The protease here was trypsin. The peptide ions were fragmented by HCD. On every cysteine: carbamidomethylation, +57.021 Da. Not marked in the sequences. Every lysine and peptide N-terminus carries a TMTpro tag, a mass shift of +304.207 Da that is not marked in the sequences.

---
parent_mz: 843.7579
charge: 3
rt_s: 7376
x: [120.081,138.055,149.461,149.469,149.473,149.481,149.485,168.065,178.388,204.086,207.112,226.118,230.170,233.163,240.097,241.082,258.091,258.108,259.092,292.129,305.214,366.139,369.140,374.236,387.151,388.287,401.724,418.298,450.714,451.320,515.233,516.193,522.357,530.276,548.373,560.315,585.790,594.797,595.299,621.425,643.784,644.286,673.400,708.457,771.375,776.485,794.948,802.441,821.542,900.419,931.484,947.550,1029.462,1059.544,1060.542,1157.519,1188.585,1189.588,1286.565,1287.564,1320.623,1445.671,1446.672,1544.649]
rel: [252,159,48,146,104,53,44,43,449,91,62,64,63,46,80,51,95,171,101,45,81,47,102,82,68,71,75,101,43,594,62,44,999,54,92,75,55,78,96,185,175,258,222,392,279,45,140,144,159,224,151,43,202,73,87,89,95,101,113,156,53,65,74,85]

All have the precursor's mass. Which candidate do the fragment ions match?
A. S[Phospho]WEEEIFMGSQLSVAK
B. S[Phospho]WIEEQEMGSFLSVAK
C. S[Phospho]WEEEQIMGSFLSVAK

B
Counting the matched b and y ions gives 5 for A, 10 for B and 6 for C.

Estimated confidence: 99%
Assignments:
y2	522.357
y1	451.320
y4	708.457
b3	771.375
imm. F	120.081
b4	900.419
b3-H3PO4	673.400
b5	1029.462
y3	621.425
EQ internal	258.108
y5	821.542
b7 isotope	1287.564
b5-H3PO4	931.484
b4-H3PO4	802.441
b7	1286.565
EEQ-H2O internal	369.140
EE internal	259.092
b7-H3PO4 isotope	1189.588
b7-H3PO4	1188.585
b6	1157.519
b6-H3PO4 isotope	1060.542
cleaved tag	305.214
EQ-H2O internal	240.097
b2-H3PO4	560.315
b6-H3PO4	1059.544
EEQ internal	387.151
EE-H2O internal	241.082
GSF internal	292.129
EEQE internal	516.193